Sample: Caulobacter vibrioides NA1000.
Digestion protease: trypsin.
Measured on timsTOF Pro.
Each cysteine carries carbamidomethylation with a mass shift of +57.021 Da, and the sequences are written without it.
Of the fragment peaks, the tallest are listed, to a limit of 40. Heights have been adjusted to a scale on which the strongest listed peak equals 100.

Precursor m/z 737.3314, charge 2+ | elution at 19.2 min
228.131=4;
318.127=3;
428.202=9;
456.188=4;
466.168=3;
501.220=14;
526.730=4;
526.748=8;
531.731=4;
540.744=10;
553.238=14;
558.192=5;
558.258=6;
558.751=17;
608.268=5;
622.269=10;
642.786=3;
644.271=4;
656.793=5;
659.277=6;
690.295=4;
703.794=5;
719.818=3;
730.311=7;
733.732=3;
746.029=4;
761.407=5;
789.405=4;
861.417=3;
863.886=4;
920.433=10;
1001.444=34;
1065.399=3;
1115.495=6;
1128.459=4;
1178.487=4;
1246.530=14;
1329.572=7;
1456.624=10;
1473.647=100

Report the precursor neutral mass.
1472.648 Da, found by subtracting 1.00728 from the m/z and multiplying the difference by 2.

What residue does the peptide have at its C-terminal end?
E (glutamate).

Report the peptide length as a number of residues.
15 residues long.

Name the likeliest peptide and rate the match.
GVAMNPVDHPHGGGE - 99%

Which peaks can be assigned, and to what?
1473.647 → p
1001.444 → y10
553.238 → y6
1246.530 → y12
501.220 → y10 2+
558.258 → y11 2+
1115.495 → y11
659.277 → y13 2+
228.131 → b3
456.188 → y5
690.295 → y7